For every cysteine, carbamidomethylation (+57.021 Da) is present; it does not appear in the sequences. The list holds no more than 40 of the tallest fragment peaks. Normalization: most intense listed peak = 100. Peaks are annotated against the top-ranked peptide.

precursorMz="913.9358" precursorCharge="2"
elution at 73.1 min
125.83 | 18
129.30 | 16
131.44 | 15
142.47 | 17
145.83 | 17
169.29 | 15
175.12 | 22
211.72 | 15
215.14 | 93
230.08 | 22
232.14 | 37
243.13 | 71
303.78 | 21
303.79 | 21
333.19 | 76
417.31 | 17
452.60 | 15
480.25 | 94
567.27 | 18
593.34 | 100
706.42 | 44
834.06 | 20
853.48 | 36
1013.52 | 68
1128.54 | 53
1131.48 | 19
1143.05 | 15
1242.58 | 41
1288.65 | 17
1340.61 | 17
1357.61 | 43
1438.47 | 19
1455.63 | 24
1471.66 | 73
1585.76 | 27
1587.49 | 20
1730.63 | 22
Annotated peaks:
- 175.12: y1
- 215.14: a2
- 230.08: int(ND)
- 232.14: y2
- 243.13: b2
- 333.19: y3
- 480.25: y4
- 567.27: b5-18
- 593.34: y5
- 706.42: y6
- 853.48: y7
- 1013.52: y8
- 1128.54: y9
- 1242.58: y10
- 1357.61: y11
- 1471.66: y12
Proposed peptide: ELLNDNDCFILFTGR
Confidence: firm
PTMs: only the fixed ones; Molecular formula: C80H123N21O26S; Theoretical neutral mass: 1825.8669 Da; Mass error: -5.4 ppm; Bonds covered: 13 of 14; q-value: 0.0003; Protein match: Adseverin-like (LOC116296709, A0A6P8I6H3); Residues whose order the peaks leave open: E1-L2

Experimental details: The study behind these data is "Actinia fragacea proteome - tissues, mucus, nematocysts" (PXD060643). The sample comes from Actinia fragacea. The protease used was trypsin. Run on Q Exactive HF, fragmented with HCD.